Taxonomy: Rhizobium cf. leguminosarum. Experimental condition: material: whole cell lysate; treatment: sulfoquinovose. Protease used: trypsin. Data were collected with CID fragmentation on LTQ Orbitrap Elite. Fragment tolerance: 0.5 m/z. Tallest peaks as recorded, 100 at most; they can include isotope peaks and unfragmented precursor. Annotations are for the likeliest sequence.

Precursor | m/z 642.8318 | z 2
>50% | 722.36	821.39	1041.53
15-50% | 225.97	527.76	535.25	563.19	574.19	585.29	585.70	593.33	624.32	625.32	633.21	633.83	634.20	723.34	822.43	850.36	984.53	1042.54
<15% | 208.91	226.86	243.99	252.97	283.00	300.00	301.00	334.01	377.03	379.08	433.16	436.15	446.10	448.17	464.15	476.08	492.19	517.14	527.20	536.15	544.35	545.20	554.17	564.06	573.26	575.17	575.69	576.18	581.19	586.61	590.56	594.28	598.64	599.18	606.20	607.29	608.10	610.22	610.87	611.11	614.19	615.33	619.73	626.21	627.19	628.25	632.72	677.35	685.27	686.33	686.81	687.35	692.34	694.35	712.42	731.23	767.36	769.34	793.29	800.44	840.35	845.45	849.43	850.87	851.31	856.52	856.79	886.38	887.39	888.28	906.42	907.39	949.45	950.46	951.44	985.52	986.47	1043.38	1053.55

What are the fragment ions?
1041.53 y9, 821.39 y7, 722.36 y6, 633.83 precursor-H2O²⁺, 1042.54 y9 M+1, 585.29 y10²⁺, 563.19 b5, 593.33 y5, 984.53 y8, 822.43 y7 M+1, 723.34 y6 M+1, 535.25 a5, 379.08 y3, 464.15 b4, 985.52 y8 M+1, 527.20 b9²⁺, 492.19 y4, 301.00 b3, 692.34 b6, 436.15 a4, 1053.55 b9, 446.10 b4-H2O, 545.20 b5-H2O, 906.42 b8, 594.28 y5 M+1, 793.29 b7, 564.06 b5 M+1, 907.39 b8 M+1

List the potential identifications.
DKGYVETIFGR
Confidence: 0.99

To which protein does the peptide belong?
DNA polymerase I (polA, Q9S1G2, Rhizobium leguminosarum), residues 893 to 903 (shared; other genes: 1).

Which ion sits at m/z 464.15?
The peak at m/z 464.15 is the ion b4, which here means the first 4 residues (DKGY), charge 1+.

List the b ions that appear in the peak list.
b3, b4, b5, b6, b7, b8 and b9.

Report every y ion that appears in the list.
y3, y4, y5, y6, y7, y8, y9 and y10.